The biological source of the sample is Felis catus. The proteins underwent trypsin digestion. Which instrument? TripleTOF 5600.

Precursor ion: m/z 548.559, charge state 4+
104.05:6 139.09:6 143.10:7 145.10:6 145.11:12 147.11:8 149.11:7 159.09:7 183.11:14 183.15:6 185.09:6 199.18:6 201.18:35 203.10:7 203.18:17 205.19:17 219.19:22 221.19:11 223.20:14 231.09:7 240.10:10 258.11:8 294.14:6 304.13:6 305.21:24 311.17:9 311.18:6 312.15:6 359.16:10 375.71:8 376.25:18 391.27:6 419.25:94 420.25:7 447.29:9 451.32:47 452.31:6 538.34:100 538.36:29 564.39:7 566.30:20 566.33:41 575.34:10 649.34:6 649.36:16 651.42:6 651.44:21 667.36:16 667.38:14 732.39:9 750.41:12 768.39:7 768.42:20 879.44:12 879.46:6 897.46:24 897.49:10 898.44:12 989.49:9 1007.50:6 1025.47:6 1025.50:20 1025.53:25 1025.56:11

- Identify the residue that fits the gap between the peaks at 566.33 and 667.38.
  The peaks are 101.05 apart, matching threonine (T) with residue mass 101.05.

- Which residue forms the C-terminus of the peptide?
  Residue: lysine (K).

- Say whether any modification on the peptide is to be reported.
  Yes, it carries an iTRAQ 8-plex tag on the N-terminus and an iTRAQ 8-plex tag on K14.

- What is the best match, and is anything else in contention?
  {"(itraq8)-NFTTEQVTAMLLSK(itraq8)": 0.99}

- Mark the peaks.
  imm(M) = 104.05 | internal TT-H2O = 185.09 | internal TT = 203.10 | internal EQ-H2O = 240.10 | internal EQ = 258.11 | internal TAM = 304.13 | internal TEQ = 359.16 | a1 = 391.27 | b1 = 419.25 | y1 = 451.32 | a2 = 538.34 | b2 = 566.33 | y8-NH3^2+ = 575.34 | b3-H2O = 649.36 | y3 = 651.44 | b3 = 667.38 | b4-H2O = 750.41 | b4 = 768.42 | b5-H2O = 879.46 | b5 = 897.46 | b6-H2O = 1007.50 | b6 = 1025.53

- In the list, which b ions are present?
  b1, b2, b3, b4, b5 and b6.

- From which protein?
  Heat shock 70 kDa protein 4 (HSPA4, A0ABI7ZTF3), residues 111 to 124.